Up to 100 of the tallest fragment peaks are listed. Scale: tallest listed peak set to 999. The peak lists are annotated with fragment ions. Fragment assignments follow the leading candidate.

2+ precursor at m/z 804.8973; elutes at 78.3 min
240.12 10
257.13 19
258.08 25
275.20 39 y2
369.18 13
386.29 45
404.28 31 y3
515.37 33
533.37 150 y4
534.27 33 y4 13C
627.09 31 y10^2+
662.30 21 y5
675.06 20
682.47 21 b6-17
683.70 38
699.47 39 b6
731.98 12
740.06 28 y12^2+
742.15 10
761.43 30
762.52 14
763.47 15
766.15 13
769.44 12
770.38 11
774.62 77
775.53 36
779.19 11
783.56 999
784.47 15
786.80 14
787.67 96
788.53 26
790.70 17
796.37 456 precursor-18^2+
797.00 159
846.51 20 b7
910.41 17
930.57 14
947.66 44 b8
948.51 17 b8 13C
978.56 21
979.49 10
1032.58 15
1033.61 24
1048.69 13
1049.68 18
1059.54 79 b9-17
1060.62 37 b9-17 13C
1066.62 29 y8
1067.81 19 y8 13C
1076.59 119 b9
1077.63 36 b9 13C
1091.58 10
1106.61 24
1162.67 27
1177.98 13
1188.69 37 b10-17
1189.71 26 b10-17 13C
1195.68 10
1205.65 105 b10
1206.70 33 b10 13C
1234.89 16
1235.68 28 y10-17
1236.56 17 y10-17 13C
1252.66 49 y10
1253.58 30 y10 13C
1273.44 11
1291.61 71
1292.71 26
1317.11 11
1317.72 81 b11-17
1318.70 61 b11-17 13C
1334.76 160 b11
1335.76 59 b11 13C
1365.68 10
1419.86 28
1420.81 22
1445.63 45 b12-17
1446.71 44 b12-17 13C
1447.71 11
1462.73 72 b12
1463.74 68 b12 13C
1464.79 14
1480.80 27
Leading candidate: [+43.0058]-SLIGERFTEEEQK
Match probability: 90%
Chemical formula: C68H109N19O26; Monoisotopic mass: 1607.7791 Da; Cleavages seen: 10 of 12; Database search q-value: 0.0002; Source protein: Uncharacterized protein YkzF (ykzF, O31697); Taxon: Bacillus subtilis; Measured neutral mass: 1607.780 Da

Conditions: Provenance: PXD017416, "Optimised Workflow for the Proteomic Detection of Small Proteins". The analysed material came from Bacillus subtilis subsp. subtilis str. 168. The sample: strain: 168 trp+; material: cells; extract: Lys-C digest; method: LTQ Orbitrap Elite, CID. Fragmentation mode: CID. MS2 resolution: low (0.5 m/z tolerance).